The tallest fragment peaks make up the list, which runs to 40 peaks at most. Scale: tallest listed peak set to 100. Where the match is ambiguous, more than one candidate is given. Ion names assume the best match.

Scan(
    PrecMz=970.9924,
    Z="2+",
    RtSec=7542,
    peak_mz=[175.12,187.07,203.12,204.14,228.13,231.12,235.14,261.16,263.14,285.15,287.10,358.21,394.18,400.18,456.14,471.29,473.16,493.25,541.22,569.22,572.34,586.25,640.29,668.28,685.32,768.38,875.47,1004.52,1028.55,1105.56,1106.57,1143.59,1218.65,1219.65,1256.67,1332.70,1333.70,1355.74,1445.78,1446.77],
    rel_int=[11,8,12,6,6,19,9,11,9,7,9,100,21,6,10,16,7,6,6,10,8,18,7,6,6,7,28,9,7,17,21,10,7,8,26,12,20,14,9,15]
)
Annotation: 187.07: b2, 204.14: y2, 228.13: internal NL, 261.16: y3, 285.15: internal GNL, 287.10: internal DGN, 358.21: y4, 400.18: internal DGNL, 456.14: b5-NH3, 471.29: y5, 473.16: b5, 569.22: b6-NH3, 572.34: y6, 586.25: b6, 668.28: b7-NH3, 685.32: b7, 1143.59: y11, 1256.67: y12, 1355.74: y13
Call: DADGNLVLDDLDLTLPGGK (99%)
Mods: none
Formula: C83H137N21O32
Calculated monoisotopic mass: 1939.9739 Da
Cleavages seen: 10 of 18
Protein match: ABC transporter, transmembrane ATP-binding protein, putative (SPO0574, Q5LVX1)
Location: 387-405
Organism: Ruegeria pomeroyi
Order not fixed by the main ion series: D1-A2, D3-N5, D9-L13, G18-K19
Likely interfering peptide: MVYVLNLTEPNGLFTAR (2+, m/z 969.51): 175.12: y1, 231.12: b2, 394.18: b3, 493.25: b4, 875.47: y8, 1004.52: y9, 1105.56: y10, 1218.65: y11, 1332.70: y12, 1445.78: y13

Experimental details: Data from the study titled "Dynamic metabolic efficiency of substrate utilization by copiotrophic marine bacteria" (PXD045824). Species in the dataset: Alteromonas macleodii and Ruegeria pomeroyi DSS-3. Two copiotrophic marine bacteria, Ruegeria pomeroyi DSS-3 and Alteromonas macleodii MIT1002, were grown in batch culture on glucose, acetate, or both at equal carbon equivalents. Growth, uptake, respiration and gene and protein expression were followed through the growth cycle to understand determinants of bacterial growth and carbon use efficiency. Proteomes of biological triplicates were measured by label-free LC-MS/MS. Recorded for this sample: strain: DSS-3; material: cells; medium: glucose + acetate. Enzyme used for proteolysis: trypsin. For these measurements the instrument was Orbitrap Fusion.